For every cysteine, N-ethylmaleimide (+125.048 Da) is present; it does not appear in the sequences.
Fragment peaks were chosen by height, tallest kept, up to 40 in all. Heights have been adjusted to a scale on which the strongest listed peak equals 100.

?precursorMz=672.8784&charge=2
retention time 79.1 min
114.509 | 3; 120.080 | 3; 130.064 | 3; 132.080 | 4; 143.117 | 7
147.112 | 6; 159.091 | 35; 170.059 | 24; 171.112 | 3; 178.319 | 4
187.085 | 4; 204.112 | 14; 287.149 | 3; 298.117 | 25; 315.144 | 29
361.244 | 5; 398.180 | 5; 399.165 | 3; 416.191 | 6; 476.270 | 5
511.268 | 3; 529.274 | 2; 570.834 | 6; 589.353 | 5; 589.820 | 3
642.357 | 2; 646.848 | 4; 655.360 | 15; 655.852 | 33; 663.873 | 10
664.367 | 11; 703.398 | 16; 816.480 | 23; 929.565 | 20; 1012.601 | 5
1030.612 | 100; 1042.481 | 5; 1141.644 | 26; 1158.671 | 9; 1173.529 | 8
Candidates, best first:
  WQTLLNLDTIK	99%
Mods: none
Calculated mass: 1343.7449 Da
Bonds covered: 9 of 10
Order taken from the database: T9-I10
Annotated peaks: [(147.112, "y1"), (159.091, "imm W"), (287.149, "a2"), (298.117, "b2-NH3"), (315.144, "b2"), (361.244, "y3"), (398.180, "b3-H2O"), (399.165, "b3-NH3"), (416.191, "b3"), (476.270, "y4"), (511.268, "b4-H2O"), (529.274, "b4"), (570.834, "y10-H2O(2+)"), (589.353, "y5"), (642.357, "b5"), (663.873, "parent-H2O(2+)"), (664.367, "parent-NH3(2+)"), (703.398, "y6"), (816.480, "y7"), (929.565, "y8"), (1012.601, "y9-H2O"), (1030.612, "y9"), (1141.644, "y10-NH3"), (1158.671, "y10")]

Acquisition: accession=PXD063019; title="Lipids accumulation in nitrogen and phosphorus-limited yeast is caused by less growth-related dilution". Species listed for the study: Yarrowia lipolytica and Rhodotorula toruloides. The sample: strain: IFO0880; material: cells; method: label-free data-dependent acquisition, Orbitrap Fusion Lumos. Proteolysis was carried out with trypsin. These are HCD spectra.